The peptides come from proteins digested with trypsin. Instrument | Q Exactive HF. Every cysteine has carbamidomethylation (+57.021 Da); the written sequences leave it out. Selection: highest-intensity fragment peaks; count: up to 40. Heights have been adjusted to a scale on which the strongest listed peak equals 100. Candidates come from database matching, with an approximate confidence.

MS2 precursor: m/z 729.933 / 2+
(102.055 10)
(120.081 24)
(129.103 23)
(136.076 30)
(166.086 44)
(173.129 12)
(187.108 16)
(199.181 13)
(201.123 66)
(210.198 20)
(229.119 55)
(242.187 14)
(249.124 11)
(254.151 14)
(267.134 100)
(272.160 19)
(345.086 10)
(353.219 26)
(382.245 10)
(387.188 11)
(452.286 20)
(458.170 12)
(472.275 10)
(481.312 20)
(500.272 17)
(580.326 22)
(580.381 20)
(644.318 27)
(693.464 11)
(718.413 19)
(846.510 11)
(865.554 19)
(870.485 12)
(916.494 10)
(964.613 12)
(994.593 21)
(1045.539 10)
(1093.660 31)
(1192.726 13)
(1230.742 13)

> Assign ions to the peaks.
166.086 (y1 +F), 267.134 (y2 +T), 718.413 (y7), 846.510 (y8 +K), 1230.742 (y12), 229.119 (b2 +VE), 387.188 (b4 +TG), 500.272 (b5 +I), 994.593 (b10), 1093.660 (b11 +V), 1192.726 (b12 +V), 249.124 (y2-H2O), 201.123 (a2), 472.275 (a5), 242.187 (internal LK), 254.151 (internal PGV), 272.160 (internal TGI), 353.219 (internal PGVV), 382.245 (internal KPGV), 452.286 (internal PGVVV), 102.055 (imm. E), 120.081 (imm. F)

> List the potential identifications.
VETGILKPGVVVTF
Assignment confidence: 99%

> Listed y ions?
y1, y2, y7, y8 and y12.

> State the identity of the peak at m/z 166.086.
m/z 166.086 represents y1, namely the last residue (F), charge 1+.

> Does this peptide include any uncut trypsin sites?
No missed sites.